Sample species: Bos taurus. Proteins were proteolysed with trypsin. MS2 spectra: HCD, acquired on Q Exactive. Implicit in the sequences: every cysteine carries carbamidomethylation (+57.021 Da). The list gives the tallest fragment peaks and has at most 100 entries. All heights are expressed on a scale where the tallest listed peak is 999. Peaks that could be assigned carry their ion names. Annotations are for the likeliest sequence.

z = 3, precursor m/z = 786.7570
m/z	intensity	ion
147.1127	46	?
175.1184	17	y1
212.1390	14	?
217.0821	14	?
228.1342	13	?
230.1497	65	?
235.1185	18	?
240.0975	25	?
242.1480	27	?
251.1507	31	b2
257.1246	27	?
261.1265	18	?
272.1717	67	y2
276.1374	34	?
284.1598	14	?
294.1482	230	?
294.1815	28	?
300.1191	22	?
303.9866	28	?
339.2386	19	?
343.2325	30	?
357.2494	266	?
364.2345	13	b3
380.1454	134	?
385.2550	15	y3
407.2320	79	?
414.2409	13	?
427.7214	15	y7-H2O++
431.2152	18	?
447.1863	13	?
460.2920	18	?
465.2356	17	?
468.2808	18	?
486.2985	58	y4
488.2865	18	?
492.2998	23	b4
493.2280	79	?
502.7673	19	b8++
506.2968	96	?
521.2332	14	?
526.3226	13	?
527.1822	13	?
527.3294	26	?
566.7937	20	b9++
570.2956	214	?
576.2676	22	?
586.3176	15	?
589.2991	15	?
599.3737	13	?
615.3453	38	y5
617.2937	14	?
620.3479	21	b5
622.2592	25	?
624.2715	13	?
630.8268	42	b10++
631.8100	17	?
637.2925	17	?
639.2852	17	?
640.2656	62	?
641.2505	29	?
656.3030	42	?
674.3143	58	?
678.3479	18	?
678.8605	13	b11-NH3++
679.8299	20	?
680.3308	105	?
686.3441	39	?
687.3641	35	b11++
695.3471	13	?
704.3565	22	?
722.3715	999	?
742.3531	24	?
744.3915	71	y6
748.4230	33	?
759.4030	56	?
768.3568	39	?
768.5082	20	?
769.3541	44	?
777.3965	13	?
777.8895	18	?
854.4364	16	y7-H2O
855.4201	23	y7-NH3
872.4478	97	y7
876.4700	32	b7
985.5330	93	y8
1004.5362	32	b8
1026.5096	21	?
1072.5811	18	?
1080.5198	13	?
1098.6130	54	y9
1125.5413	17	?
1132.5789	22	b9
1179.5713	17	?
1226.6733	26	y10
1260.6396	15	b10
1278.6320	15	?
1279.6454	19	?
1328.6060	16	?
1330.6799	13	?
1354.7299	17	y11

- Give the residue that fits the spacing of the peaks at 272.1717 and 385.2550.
  Gap of 113.0833 observed, consistent with residue mass 113.0841 for leucine or isoleucine (L/I).

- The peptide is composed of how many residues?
  19 amino acid residues.

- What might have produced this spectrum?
  IHLQQQQQQQLLQEETLPR 99%